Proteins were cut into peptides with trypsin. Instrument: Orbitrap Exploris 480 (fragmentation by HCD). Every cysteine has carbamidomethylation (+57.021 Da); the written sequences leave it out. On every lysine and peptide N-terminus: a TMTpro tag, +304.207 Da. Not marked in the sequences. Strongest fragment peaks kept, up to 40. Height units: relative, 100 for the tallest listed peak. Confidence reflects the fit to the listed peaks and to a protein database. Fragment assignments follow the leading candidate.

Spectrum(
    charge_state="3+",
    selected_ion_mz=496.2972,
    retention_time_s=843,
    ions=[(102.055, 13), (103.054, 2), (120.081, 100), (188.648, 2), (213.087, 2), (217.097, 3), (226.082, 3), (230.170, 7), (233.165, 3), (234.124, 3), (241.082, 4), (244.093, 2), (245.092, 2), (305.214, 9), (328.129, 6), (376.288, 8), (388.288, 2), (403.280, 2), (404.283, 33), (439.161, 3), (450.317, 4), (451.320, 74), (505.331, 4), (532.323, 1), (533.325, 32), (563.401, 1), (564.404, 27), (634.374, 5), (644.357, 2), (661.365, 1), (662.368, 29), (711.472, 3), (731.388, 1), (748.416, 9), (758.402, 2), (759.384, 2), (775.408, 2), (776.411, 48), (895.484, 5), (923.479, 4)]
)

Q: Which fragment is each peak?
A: 451.32 y1 +K | 564.40 y2 +L | 711.47 y3 +F | 404.28 b1 +V | 533.33 b2 +E | 662.37 b3 +E | 776.41 b4 +N | 923.48 b5 +F | 644.36 b3-H2O | 758.40 b4-H2O | 759.38 b4-NH3 | 376.29 a1 | 505.33 a2 | 634.37 a3 | 748.42 a4 | 895.48 a5 | 226.08 int EN-H2O | 244.09 int EN | 102.06 imm E | 120.08 imm F | 305.21 tag ion

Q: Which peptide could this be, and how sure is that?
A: VEENFLK
Confidence in the match: very high

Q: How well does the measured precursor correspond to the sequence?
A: Error in ppm: +0.6 (calculated m/z 496.2969).

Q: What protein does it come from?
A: PAT complex subunit CCDC47 (Ccdc47, Q9D024), residues 413 to 419.